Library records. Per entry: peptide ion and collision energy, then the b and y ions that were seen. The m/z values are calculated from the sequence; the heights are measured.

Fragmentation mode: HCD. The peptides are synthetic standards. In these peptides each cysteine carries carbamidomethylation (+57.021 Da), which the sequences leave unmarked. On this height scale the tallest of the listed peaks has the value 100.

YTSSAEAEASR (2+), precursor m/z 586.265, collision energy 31
175.119/14.0 <y1>
262.151/3.0 <y2>
265.118/28.0 <b2>
333.188/8.0 <y3>
462.231/10.0 <y4>
533.268/27.0 <y5>
662.310/31.0 <y6>
733.348/27.0 <y7>
820.380/30.0 <y8>
907.412/100.0 <y9>
1008.459/18.0 <y10>

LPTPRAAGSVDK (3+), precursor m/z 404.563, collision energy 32
147.113/53.0 <y1>
211.144/7.0 <b2>
262.140/52.0 <y2>
361.208/6.0 <y3>
402.222/1.0 <y8(2+)>
448.240/1.0 <y4>
450.749/100.0 <y9(2+)>
501.272/58.0 <y10(2+)>
505.262/4.0 <y5>
549.799/76.0 <y11(2+)>
647.336/4.0 <y7>
900.490/20.0 <y9>
1001.537/4.0 <y10>

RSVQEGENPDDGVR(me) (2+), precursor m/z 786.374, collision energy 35
189.135/8.0 <y1>
345.224/22.0 <y3>
460.251/9.0 <y4>
600.310/3.0 <b5>
672.331/1.0 <y6>
786.374/100.0 <y7>
900.417/5.0 <b8>
972.438/3.0 <y9>
1112.497/9.0 <b10>
1227.524/13.0 <b11>
1284.545/2.0 <b12>

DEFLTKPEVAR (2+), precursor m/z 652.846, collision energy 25
175.119/8.0 <y1>
245.077/33.0 <b2>
246.156/2.0 <y2>
345.224/8.0 <y3>
350.211/3.0 <y6(2+)>
392.145/68.0 <b3>
400.735/5.0 <y7(2+)>
457.277/28.0 <y8(2+)>
474.267/2.0 <y4>
505.229/21.0 <b4>
530.811/94.0 <y9(2+)>
571.320/100.0 <y5>
595.332/50.0 <y10(2+)>
606.277/25.0 <b5>
699.415/39.0 <y6>
734.372/3.0 <b6>
800.462/84.0 <y7>
913.547/23.0 <y8>
960.467/4.0 <b8>
1059.536/1.0 <b9>
1060.615/7.0 <y9>
1130.573/3.0 <b10>

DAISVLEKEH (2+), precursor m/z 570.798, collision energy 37
156.077/100.0 <y1>
187.071/82.0 <b2>
285.119/40.0 <y2>
300.155/38.0 <b3>
328.174/11.0 <y5(2+)>
377.708/9.0 <y6(2+)>
387.187/37.0 <b4>
413.214/62.0 <y3>
421.224/19.0 <y7(2+)>
477.766/8.0 <y8(2+)>
486.256/3.0 <b5>
542.257/43.0 <y4>
599.340/13.0 <b6>
655.341/70.0 <y5>
754.409/25.0 <y6>
841.441/72.0 <y7>
954.525/6.0 <y8>
985.520/2.0 <b9>

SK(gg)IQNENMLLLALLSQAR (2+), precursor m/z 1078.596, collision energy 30
175.119/14.0 <y1>
246.156/11.0 <y2>
330.177/43.0 <b2>
374.215/14.0 <y3>
443.261/73.0 <b3>
461.247/63.0 <y4>
571.320/20.0 <b4>
574.331/59.0 <y5>
685.363/10.0 <b5>
687.415/67.0 <y6>
758.452/100.0 <y7>
814.405/16.0 <b6>
857.469/3.0 <y15(2+)>
871.536/85.0 <y8>
928.448/6.0 <b7>
984.620/75.0 <y9>
1059.489/13.0 <b8>
1097.704/54.0 <y10>
1172.573/12.0 <b9>
1228.745/31.0 <y11>
1285.657/12.0 <b10>
1342.787/47.0 <y12>
1398.741/10.0 <b11>
1469.778/6.0 <b12>
1471.830/31.0 <y13>
1582.862/4.0 <b13>
1585.873/42.0 <y14>
1695.946/6.0 <b14>
1713.932/32.0 <y15>
1827.016/16.0 <y16>

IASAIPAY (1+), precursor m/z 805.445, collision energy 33
182.081/3.0 <y1>
185.128/15.0 <b2>
253.118/13.0 <y2>
272.160/29.0 <b3>
343.198/69.0 <b4>
350.171/100.0 <y3>
456.282/7.0 <b5>
463.255/5.0 <y4>

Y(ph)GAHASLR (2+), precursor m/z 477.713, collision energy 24
175.119/30.0 <y1>
288.203/9.0 <y2>
292.169/97.0 <y5(2+)>
301.058/16.0 <b2>
327.688/32.0 <y6(2+)>
356.198/31.0 <y7(2+)>
372.096/5.0 <b3>
375.235/56.0 <y3>
446.272/100.0 <y4>
509.154/58.0 <b4>
580.192/28.0 <b5>
583.331/34.0 <y5>
654.368/6.0 <y6>
667.224/7.0 <b6>
711.390/1.0 <y7>
780.308/9.0 <b7>

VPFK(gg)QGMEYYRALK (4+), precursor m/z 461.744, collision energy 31
147.113/48.0 <y1>
197.128/20.0 <b2>
244.171/3.0 <y4(2+)>
260.197/9.0 <y2>
293.671/4.0 <b4(2+)>
325.703/6.0 <y5(2+)>
331.234/7.0 <y3>
344.197/4.0 <b3>
407.235/42.0 <y6(2+)>
420.213/3.0 <y10(3+)>
471.756/62.0 <y7(2+)>
487.335/10.0 <y4>
500.926/3.0 <y11(3+)>
537.276/31.0 <y8(2+)>
549.949/19.0 <y12(3+)>
565.787/100.0 <y9(2+)>
582.299/92.0 <y13(3+)>
586.335/5.0 <b4>
629.816/37.0 <y10(2+)>
650.398/45.0 <y5>
750.885/21.0 <y11(2+)>
757.366/7.0 <b11(2+)>
813.462/61.0 <y6>
824.419/19.0 <y12(2+)>
942.504/41.0 <y7>
1073.545/4.0 <y8>
1130.566/10.0 <y9>
1258.625/5.0 <y10>

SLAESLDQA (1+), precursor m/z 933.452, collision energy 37
201.123/100.0 <b2>
218.114/8.0 <y2>
272.160/44.0 <b3>
333.140/5.0 <y3>
401.203/12.0 <b4>
488.235/6.0 <b5>